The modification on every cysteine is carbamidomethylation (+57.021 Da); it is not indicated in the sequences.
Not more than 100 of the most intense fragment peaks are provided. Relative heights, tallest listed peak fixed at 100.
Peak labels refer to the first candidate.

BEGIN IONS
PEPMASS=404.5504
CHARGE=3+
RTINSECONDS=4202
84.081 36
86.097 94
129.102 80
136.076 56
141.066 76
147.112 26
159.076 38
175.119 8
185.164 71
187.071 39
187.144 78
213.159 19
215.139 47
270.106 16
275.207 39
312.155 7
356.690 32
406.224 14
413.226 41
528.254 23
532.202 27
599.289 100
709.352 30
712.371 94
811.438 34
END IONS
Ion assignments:
mz,ion
599.289,y(5)
86.097,immonium L/I
712.371,y(6)
187.144,int(TL-CO)
185.164,int(LV-CO)
215.139,int(TL)
413.226,y(3)
187.071,b(2)
159.076,a(2)
811.438,y(7)
356.690,y(6)++
528.254,y(4)
213.159,int(LV)
270.106,b(3)-H2O
406.224,y(7)++
175.119,y(1)
Sequence: ADTLVIADHTR
Confidence: 0.99
Chemical formula: C51H86N16O18
Monoisotopic mass: 1210.6306 Da
Precursor mass error: -1.0 ppm
Intensity explained: 67%
Cleavages seen: 7 of 10
From protein: Phenylalanine--tRNA ligase beta subunit (pheT, Q88K22)
Species: Pseudomonas putida
Precursor neutral mass: 1210.629 Da

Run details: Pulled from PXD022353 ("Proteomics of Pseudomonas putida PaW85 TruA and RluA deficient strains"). The analysed material came from Pseudomonas putida KT2440. Peptides were produced with trypsin as the protease. The data come from LTQ Orbitrap XL.